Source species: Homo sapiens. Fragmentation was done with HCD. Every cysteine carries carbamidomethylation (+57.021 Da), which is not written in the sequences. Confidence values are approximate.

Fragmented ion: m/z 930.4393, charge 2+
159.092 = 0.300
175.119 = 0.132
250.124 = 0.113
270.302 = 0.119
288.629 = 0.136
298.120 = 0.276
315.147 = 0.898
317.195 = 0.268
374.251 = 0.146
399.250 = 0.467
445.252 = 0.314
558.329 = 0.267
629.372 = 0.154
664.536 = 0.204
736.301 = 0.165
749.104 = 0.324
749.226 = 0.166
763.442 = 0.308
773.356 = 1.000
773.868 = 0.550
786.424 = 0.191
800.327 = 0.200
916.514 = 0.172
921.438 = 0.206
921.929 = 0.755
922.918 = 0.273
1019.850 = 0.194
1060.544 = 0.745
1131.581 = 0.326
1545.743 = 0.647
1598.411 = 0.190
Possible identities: {"WQGGGGDAASSQEALQAAR": "high, 90%"}
PTMs: none | Elemental formula: C76H118N26O29 | Calculated mass: 1858.8558 Da | Precursor mass error: +4.4 ppm | Share of listed intensity explained: 64% | Taxon: Homo sapiens | Observed mass: 1858.864 Da | Order taken from the database: W1-Q2, G3-A8, S10-E13
Identified fragments:
159.092 = 0.300 <W immonium>
175.119 = 0.132 <y1>
250.124 = 0.113 <unassigned>
270.302 = 0.119 <unassigned>
288.629 = 0.136 <unassigned>
298.120 = 0.276 <b2-NH3>
315.147 = 0.898 <b2>
317.195 = 0.268 <y3>
374.251 = 0.146 <unassigned>
399.250 = 0.467 <unassigned>
445.252 = 0.314 <y4>
558.329 = 0.267 <y5>
629.372 = 0.154 <y6>
664.536 = 0.204 <unassigned>
736.301 = 0.165 <unassigned>
749.104 = 0.324 <unassigned>
749.226 = 0.166 <unassigned>
763.442 = 0.308 <unassigned>
773.356 = 1.000 <y17^2>
773.868 = 0.550 <unassigned>
786.424 = 0.191 <unassigned>
800.327 = 0.200 <b9>
916.514 = 0.172 <unassigned>
921.438 = 0.206 <p-H2O^2>
921.929 = 0.755 <p-NH3^2>
922.918 = 0.273 <unassigned>
1019.850 = 0.194 <unassigned>
1060.544 = 0.745 <y10>
1131.581 = 0.326 <y11>
1545.743 = 0.647 <y17>
1598.411 = 0.190 <unassigned>